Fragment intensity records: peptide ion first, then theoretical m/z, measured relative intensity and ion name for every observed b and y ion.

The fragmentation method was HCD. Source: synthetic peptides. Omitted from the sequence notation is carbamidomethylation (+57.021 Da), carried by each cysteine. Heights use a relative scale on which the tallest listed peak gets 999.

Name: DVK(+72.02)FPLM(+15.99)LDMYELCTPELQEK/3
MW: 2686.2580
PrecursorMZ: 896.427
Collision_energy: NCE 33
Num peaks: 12
147.113 619 y(1)
372.200 76 y(6)++
404.214 183 y(3)
415.219 854 b(3)
460.233 122 b(7)++
517.298 260 y(4)
562.287 215 b(4)
574.289 89 b(9)++
743.393 999 y(6)
844.441 456 y(7)
1014.970 145 y(16)++
1147.570 103 b(9)

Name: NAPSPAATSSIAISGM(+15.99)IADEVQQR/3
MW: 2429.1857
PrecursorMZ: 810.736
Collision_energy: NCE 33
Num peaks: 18
175.119 330 y(1)
186.087 204 b(2)
283.140 72 b(3)
303.178 142 y(2)
431.236 229 y(3)
530.305 183 y(4)
609.299 50 b(7)
659.347 367 y(5)
774.374 510 y(6)
845.411 999 y(7)
958.495 406 y(8)
997.495 40 b(11)
1068.532 79 b(12)
1105.531 108 y(9)
1162.552 163 y(10)
1249.584 291 y(11)
1362.668 98 y(12)
1433.705 65 y(13)

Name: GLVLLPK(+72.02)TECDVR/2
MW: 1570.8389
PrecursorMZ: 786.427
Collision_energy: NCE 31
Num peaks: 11
171.113 253 b(2)
175.119 287 y(1)
270.181 999 b(3)
274.187 423 y(2)
383.265 451 b(4)
389.214 14 y(3)
496.349 65 b(5)
538.756 5 y(8)++
593.402 3 b(6)
779.335 19 y(6)
979.451 8 y(7)

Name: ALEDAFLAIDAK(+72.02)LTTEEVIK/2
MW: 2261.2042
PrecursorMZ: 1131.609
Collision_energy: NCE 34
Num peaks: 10
147.113 370 y(1)
185.128 585 b(2)
429.198 380 b(4)
819.446 542 y(7)
1132.646 542 y(9)
1203.683 490 y(10)
1318.710 999 y(11)
1431.794 803 y(12)
1502.831 947 y(13)
1615.915 656 y(14)

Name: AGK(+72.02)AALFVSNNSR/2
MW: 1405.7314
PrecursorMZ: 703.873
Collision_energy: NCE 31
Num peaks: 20
129.066 76 b(2)
175.119 179 y(1)
262.151 60 y(2)
329.182 999 b(3)
376.194 65 y(3)
400.219 282 b(4)
471.256 167 b(5)
490.237 54 y(4)
573.301 57 b(11)++
577.269 440 y(5)
584.340 59 b(6)
676.337 390 y(6)
731.409 53 b(7)
823.406 761 y(7)
936.490 654 y(8)
1007.527 658 y(9)
1078.564 378 y(10)
1145.595 6 b(11)
1232.627 4 b(12)
1335.702 12 y(12)

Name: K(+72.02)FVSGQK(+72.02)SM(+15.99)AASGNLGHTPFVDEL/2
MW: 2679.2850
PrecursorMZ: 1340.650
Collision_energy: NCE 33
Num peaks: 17
348.192 999 b(2)
447.260 930 b(3)
534.292 153 b(4)
719.361 766 y(6)
719.372 766 b(6)
820.409 222 y(7)
919.488 144 b(7)
957.468 122 y(8)
1014.489 242 y(9)
1127.573 80 y(10)
1224.593 86 b(10)
1298.638 110 y(12)
1385.670 240 y(13)
1456.707 125 y(14)
1527.744 118 y(15)
1553.726 51 b(14)
1761.811 96 y(17)